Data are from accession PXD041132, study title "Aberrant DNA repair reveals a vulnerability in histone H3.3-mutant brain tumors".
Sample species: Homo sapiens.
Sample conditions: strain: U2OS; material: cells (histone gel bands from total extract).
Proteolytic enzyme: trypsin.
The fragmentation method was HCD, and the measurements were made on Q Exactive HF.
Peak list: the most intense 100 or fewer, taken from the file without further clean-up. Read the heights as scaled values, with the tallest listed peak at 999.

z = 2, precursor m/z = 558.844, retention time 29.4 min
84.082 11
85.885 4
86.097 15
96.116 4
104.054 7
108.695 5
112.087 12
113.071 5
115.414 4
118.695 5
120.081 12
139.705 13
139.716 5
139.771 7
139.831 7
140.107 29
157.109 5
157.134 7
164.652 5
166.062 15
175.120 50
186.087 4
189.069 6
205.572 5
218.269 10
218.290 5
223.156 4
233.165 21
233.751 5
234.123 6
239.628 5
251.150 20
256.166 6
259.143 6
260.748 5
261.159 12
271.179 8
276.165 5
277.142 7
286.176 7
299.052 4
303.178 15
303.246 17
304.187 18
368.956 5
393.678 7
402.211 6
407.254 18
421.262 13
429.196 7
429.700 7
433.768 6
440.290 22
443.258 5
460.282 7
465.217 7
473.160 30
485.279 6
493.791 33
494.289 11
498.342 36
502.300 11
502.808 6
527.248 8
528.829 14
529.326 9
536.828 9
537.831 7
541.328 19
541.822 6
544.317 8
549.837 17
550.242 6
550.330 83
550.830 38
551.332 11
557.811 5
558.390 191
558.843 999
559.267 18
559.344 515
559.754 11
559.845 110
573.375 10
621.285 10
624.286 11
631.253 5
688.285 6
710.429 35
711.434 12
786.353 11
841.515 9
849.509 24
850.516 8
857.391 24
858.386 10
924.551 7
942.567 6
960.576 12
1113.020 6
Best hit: IHRHLK[Propionyl]TR
How sure: 90%
Modified residues: propionylation on K6
Theoretical neutral mass: 1115.6676 Da
Explained intensity: 71%
Cleavages seen: 7 of 7
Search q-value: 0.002
Labelled peaks: 86.10 (imm(L/I)); 112.09 (imm(R-17)); 157.11 (y1-18); 175.12 (y1); 223.16 (a2); 251.15 (b2); 259.14 (y2-17); 276.17 (y2); 407.25 (b3); 421.26 (b6^2+); 433.77 (y6^2+); 443.26 (y3-17); 460.28 (y3); 493.79 (y7-17^2+); 494.29 (y7-17^2+ isotope); 502.30 (y7^2+); 544.32 (b4); 549.84 (parent-18^2+); 550.33 (parent-17^2+); 550.83 (parent-17^2+ isotope); 551.33 (parent-17^2+ 2nd isotope); 558.84 (parent^2+); 559.34 (parent^2+ isotope); 559.85 (parent^2+ 2nd isotope); 573.38 (y4); 710.43 (y5); 711.43 (y5 isotope); 841.52 (b6); 849.51 (y6-17); 850.52 (y6-17 isotope); 924.55 (b7-18); 942.57 (b7)